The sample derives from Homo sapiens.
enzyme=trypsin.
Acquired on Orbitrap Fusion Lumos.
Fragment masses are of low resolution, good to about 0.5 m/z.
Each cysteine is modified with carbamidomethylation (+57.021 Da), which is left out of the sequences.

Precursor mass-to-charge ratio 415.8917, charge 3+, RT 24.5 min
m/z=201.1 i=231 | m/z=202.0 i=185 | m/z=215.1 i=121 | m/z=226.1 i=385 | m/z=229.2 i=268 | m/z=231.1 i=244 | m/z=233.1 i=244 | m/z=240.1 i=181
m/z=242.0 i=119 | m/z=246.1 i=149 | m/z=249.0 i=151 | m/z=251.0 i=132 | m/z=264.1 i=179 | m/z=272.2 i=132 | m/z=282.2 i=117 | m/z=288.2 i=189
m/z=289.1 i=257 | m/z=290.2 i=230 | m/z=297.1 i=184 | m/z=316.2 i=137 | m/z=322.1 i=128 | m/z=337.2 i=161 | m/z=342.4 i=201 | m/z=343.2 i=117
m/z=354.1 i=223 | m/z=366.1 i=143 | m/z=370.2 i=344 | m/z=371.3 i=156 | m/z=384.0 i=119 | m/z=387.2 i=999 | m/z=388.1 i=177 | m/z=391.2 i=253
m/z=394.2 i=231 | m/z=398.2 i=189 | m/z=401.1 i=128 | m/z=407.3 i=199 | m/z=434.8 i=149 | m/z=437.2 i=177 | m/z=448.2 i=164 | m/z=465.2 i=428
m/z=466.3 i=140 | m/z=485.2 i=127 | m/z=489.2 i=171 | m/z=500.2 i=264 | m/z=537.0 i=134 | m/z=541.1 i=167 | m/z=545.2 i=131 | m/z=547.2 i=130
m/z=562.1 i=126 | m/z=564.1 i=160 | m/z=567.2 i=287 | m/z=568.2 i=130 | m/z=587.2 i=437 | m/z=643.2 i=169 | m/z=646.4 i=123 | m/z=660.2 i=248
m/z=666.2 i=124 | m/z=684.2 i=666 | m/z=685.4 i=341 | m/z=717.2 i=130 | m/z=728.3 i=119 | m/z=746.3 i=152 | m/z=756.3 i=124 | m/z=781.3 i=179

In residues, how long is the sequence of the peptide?
It has 12 residues.

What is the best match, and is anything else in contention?
- APAPQPPSLPDR (very high, 99%)

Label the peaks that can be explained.
240.1 (b3) | 337.2 (b4) | 387.2 (y3) | 388.1 (y3 isotope) | 391.2 (y7++) | 465.2 (b5) | 466.3 (b5 isotope) | 500.2 (y4) | 562.1 (b6) | 587.2 (y5) | 684.2 (y6) | 746.3 (b8) | 781.3 (y7)

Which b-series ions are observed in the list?
b3, b4, b5, b6 and b8.

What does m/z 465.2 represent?
m/z 465.2, ion b5, the first 5 residues (APAPQ), charge 1+.

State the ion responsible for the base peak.
m/z 387.2: y3, the last 3 residues (PDR), charge 1+.

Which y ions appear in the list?
y3, y4, y5, y6 and y7.